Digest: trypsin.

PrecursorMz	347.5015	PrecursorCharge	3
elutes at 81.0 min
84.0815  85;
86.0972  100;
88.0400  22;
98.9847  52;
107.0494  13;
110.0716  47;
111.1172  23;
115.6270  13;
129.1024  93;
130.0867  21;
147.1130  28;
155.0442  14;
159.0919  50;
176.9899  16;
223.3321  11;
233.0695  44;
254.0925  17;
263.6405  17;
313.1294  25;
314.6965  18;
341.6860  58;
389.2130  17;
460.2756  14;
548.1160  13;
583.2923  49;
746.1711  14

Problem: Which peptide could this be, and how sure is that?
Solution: DGWVGHNQK
Reliability: 0.99
Next best: -

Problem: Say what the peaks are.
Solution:
* 84.0815 = immonium K-17
* 88.0400 = a1
* 110.0716 = immonium H
* 129.1024 = y1-18
* 130.0867 = y1-17
* 147.1130 = y1
* 155.0442 = b2-18
* 159.0919 = immonium W
* 263.6405 = y4^2
* 341.6860 = y6^2
* 389.2130 = y3
* 583.2923 = y5

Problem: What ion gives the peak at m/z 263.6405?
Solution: The peak at m/z 263.6405 is assigned to y4^2, which represents the last 4 residues (HNQK), charge 2+.